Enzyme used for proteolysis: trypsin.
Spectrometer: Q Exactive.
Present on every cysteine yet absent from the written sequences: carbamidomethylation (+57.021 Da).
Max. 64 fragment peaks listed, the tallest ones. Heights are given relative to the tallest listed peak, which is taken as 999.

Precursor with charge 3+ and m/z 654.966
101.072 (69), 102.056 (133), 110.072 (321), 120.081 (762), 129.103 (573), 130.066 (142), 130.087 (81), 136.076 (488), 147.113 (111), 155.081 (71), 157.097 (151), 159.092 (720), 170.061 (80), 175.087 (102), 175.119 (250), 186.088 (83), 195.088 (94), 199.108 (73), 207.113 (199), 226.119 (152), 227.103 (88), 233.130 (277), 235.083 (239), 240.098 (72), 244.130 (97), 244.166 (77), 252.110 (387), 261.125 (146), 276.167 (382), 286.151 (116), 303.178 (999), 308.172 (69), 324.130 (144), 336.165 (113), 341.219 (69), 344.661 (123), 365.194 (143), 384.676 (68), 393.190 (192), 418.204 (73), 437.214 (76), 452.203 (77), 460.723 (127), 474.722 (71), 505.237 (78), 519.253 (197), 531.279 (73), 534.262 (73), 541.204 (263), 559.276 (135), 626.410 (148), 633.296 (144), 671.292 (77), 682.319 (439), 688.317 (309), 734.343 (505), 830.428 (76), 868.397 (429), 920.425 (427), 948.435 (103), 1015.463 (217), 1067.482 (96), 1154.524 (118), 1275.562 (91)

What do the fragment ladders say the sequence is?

The precursor has m/z 654.966 and charge 3+, which gives a neutral mass of 1961.876 Da.

From the C-terminus, the y series, with water plus one proton (19.018) as its origin:
y1 175.119: +156.101 = R
y2 303.178: +128.059 = Q
y3 418.204: +115.026 = D
y4 519.253: +101.049 = T
y5 682.319: +163.066 = Y
y6 868.397: +186.078 = W
y7 1015.463: +147.066 = F
From the end of the y ladder to the whole peptide (MH+): 947.42 = a stretch of undetermined residues

b ladder, read from the N-terminal end, beginning with a proton (1.007):
b2 252.110: +251.103 = tentatively H + N, order unknown
b3 365.194: +113.084 = L/I
b5 559.276: +194.082 = tentatively G + H, order unknown
b6 688.317: +129.041 = E
b8 948.435: +260.118 = tentatively L/I + M(+15.99), or P + Y, order unknown

Combined: <251.103>L<194.082>E<260.118>FWYTDQR. These steps give only the mass of each gap. Read L as L or I.

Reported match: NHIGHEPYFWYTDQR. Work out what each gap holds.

Gap 251.103 -> NH (251.102)
Gap 194.082 -> GH (194.080)
Gap 260.118 -> PY (260.116)
Calculated mass 1961.881 Da; observed 1961.876 Da.

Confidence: 0.99
Labelled peaks:
mz,ion
303.178,y2
120.081,immonium F
159.092,immonium W
136.076,immonium Y
682.319,y5
868.397,y6
252.110,b2
110.072,immonium H
688.317,b6
233.130,int PY-28
175.119,y1
235.083,b2-17
1015.463,y7
519.253,y4
393.190,b7^2
261.125,int PY
324.130,int GHE
365.194,b3
559.276,b5
102.056,immonium E
344.661,b6^2
286.151,y2-17
948.435,b8
195.088,int GH
227.103,int EP
671.292,b6-17
437.214,int IGHE
199.108,int EP-28
418.204,y3
531.279,a5
474.722,b8^2
101.072,immonium Q
308.172,int HIG
384.676,b7-17^2